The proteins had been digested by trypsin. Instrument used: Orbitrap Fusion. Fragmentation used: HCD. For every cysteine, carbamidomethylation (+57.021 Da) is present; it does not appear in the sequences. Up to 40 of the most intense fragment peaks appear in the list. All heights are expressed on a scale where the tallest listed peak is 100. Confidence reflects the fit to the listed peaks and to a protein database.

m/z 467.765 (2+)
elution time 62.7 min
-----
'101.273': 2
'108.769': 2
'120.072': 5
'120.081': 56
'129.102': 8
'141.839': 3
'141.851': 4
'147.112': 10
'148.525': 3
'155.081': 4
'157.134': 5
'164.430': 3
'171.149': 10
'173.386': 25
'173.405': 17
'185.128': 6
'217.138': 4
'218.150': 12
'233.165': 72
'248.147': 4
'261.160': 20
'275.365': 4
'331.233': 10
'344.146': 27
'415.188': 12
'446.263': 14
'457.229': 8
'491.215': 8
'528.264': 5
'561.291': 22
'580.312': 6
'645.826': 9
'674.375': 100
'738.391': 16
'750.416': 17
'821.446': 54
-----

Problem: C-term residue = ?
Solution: Lysine, K.

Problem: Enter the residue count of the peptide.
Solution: Residues: 8.

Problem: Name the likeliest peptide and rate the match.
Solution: LFLDDLAK
ID confidence: high, 99%

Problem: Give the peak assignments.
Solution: y1 (147.11); y2 (218.15); y3 (331.23); y4 (446.26); y5 (561.29); y6 (674.38); y7 (821.45); b2 (261.16); y1-H2O (129.10); a2 (233.17); int. LA-CO (157.13); int. LA (185.13); int. LDD (344.15); int. LDDL (457.23); int. FLDD (491.22); imm F (120.08)

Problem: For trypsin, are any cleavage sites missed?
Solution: Count: 0.

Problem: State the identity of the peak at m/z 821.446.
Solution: m/z 821.446 is y7: the last 7 residues (FLDDLAK), charge 1+.

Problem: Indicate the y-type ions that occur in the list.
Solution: y1, y2, y3, y4, y5, y6 and y7.